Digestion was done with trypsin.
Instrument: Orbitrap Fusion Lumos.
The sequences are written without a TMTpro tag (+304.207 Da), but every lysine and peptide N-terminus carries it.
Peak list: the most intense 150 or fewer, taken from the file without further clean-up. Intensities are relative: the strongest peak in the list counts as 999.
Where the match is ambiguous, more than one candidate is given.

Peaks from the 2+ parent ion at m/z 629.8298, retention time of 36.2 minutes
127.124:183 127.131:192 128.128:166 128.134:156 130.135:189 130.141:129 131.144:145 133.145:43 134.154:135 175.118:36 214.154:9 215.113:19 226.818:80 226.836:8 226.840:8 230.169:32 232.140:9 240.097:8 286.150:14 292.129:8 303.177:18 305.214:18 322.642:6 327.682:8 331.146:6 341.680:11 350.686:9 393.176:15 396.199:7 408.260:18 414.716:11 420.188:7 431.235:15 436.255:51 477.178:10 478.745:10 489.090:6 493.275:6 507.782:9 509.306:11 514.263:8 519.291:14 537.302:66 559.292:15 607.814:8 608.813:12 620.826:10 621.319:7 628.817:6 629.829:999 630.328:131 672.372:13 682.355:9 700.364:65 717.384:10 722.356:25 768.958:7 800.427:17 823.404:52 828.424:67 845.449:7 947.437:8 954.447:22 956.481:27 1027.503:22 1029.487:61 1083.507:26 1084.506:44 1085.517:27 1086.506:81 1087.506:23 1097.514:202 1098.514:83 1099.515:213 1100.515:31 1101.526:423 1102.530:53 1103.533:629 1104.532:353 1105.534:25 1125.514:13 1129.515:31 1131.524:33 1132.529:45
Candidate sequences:
- MTYQQAGR	99%
Modified residues: only the fixed ones; Elemental formula: C47[13C]7H88N14[15N]2O16S; Bond coverage: 7 of 7; Neutral mass: 1257.645 Da
Assignments:
y1	175.12
y2	232.14
y3	303.18
y4	431.24
y5	559.29
y6	722.36
y7	823.40
b1	436.26
b2	537.30
b3	700.36
b4	828.42
b5	956.48
y2-NH3	215.11
y3-NH3	286.15
b2-H2O	519.29
b3-H2O	682.36
a1	408.26
a2	509.31
a3	672.37
a4	800.43
precursor-H2O++	620.83
precursor-NH3++	621.32
precursor++	629.83
int TYQ	393.18
int YQQ	420.19
whole tag	305.21
reporter ion	127.12
reporter ion	127.13
reporter ion	128.13
reporter ion	128.13
reporter ion	130.14
reporter ion	130.14
reporter ion	131.14
reporter ion	133.15
reporter ion	134.15
precursor++ iso1	630.33